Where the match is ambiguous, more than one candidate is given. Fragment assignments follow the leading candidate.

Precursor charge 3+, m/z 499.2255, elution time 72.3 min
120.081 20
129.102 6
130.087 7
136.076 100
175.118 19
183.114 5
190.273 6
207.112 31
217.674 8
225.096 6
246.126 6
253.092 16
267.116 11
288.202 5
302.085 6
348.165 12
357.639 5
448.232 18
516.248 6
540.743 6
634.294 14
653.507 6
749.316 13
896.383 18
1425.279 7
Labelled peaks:
175.118: y1
288.202: y2
448.232: y3
634.294: y5
749.316: y6
896.383: y7
207.112: a2
225.096: DH-28 internal
253.092: DH internal
120.081: imm F
136.076: imm Y
Sequence: AYLDHFDADC(cam)LR [99%]
Formula: C65H94N18O21S | Calculated mass: 1494.6562 Da | Error: -1.0 ppm | Matched intensity: 73% | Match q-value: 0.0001 | Protein: Methionine--tRNA ligase (metG, B4ESY6) | Protein positions: 345-356 | Organism: Proteus mirabilis | Neutral mass: 1494.655 Da

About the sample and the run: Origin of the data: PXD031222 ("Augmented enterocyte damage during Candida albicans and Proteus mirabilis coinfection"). The study covers Candida albicans and Proteus mirabilis HI4320. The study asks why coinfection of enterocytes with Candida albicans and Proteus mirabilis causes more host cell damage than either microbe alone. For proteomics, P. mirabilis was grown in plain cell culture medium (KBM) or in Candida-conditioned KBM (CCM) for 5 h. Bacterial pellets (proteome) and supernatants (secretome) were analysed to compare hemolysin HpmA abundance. Conditions of this sample: strain: HI4320; medium: KBM cell culture medium; treatment: none (unconditioned medium); time: 5 h. Proteolytic enzyme: trypsin. The instrument in this experiment was Q Exactive HF.